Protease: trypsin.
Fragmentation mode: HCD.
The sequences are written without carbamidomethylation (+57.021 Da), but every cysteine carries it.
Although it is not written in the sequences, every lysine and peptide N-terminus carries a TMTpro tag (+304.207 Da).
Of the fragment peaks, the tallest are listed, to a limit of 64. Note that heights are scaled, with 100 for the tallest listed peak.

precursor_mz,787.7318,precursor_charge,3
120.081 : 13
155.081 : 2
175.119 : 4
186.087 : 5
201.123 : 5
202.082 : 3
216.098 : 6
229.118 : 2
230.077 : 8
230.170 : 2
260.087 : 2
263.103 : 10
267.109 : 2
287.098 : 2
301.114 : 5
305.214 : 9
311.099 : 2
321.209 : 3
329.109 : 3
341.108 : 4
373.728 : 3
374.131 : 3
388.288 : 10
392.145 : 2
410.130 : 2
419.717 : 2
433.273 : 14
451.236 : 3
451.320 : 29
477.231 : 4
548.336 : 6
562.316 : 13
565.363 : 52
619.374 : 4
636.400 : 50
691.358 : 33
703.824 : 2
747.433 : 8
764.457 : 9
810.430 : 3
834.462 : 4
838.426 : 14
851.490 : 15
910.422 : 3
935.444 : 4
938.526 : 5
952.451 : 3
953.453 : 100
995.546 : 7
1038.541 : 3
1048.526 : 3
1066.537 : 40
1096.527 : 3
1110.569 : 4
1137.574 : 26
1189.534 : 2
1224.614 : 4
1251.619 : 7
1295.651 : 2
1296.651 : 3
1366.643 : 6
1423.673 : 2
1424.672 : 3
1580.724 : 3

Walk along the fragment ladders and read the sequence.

Precursor m/z = 787.7318, charge = 3+, neutral mass = 2360.174 Da.

Reading from the C-terminal end, the y series starts at water plus a proton (19.018):
y1 451.320: +432.302 = K(+304.21)
y2 565.363: +114.043 = N
y3 636.400: +71.037 = A
y4 764.457: +128.057 = Q
y5 851.490: +87.033 = S
y6 938.526: +87.036 = S
y7 995.546: +57.020 = G
y8 1110.569: +115.023 = perhaps D
y9 1224.614: +114.045 = N
y10 1295.651: +71.037 = A
What remains between the final y ion and the whole peptide (MH+)? 1065.53 = residues not identified by this step

b ions: N-terminus first, starting mass one proton (1.007):
b1 433.273: +432.266 = Q with the terminal +304.21
b2 562.316: +129.043 = E
b3 691.358: +129.042 = E
b4 838.426: +147.068 = F
b5 953.453: +115.027 = D
b6 1066.537: +113.084 = L/I
b7 1137.574: +71.037 = A
b8 1251.619: +114.045 = N
b9 1366.643: +115.024 = perhaps D
b10 1423.673: +57.030 = G

Putting the steps together: QEEFDLAN[gap 115.024]GSSQANK. This is not a full sequence. Each L may be isoleucine.

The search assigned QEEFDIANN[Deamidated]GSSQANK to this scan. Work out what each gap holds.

115.024 = N[Deamidated] (calculated 115.027)
The whole peptide comes to 2360.174 Da, against 2360.174 measured.

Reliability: 99%
What each peak is: imm F 120.081 | AN internal 186.087 | DI-CO internal 201.123 | NN[Deamidated]-CO internal 202.082 | SQ internal 216.098 | DI internal 229.118 | NN[Deamidated] internal 230.077 | N[Deamidated]GS internal 260.087 | FD internal 263.103 | NN[Deamidated]G internal 287.098 | ANN[Deamidated] internal 301.114 | whole tag 305.214 | NN[Deamidated]GS internal 374.131 | EFD internal 392.145 | b1 433.273 | y1 451.320 | y2-NH3 548.336 | b2 562.316 | y2 565.363 | y3-NH3 619.374 | y3 636.400 | b3 691.358 | y4-NH3 747.433 | y4 764.457 | a4 810.430 | y5-NH3 834.462 | b4 838.426 | y5 851.490 | b5-H2O 935.444 | y6 938.526 | b5 953.453 | y7 995.546 | a6 1038.541 | b6-H2O 1048.526 | b6 1066.537 | y8 1110.569 | b7 1137.574 | y9 1224.614 | b8 1251.619 | y10 1295.651 | y10 iso1 1296.651 | b9 1366.643 | b10 1423.673 | b10 iso1 1424.672